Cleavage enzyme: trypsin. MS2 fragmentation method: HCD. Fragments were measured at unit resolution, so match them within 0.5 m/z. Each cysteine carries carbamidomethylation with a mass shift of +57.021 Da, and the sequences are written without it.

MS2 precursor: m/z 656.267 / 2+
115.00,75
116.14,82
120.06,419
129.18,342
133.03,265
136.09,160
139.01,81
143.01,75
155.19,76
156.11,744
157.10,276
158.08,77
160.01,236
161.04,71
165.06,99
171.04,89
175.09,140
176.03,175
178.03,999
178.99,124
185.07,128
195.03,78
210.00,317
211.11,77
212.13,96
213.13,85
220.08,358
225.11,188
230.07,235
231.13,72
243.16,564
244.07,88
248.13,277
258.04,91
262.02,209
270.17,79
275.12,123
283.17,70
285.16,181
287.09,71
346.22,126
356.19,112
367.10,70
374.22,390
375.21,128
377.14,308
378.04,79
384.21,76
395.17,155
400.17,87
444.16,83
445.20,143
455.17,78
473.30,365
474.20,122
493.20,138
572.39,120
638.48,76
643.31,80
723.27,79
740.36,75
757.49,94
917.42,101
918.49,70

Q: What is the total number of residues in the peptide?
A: The peptide is 11 residues long.

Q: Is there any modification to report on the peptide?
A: None to report.

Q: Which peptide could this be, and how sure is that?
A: CSFCNAVVMSH
Reliability: secure, 99%

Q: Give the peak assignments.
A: Imm-F at 120.06 | a1 at 133.03 | y1 at 156.11 | a2 at 220.08 | y2-H2O at 225.11 | b2-H2O at 230.07 | y2 at 243.16 | b2 at 248.13 | y3-H2O at 356.19 | a3 at 367.10 | y3 at 374.22 | y3+i at 375.21 | b3-H2O at 377.14 | b3-H2O+i at 378.04 | b3 at 395.17 | y4-H2O at 455.17 | y4 at 473.30 | y4+i at 474.20 | y5 at 572.39 | y6 at 643.31 | b6-NH3 at 723.27 | y7 at 757.49 | y8 at 917.42 | y8+i at 918.49

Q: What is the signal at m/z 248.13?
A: The annotation at m/z 248.13 is b2, which stands for the first 2 residues (CS), charge 1+.

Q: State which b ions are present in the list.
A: b2 and b3.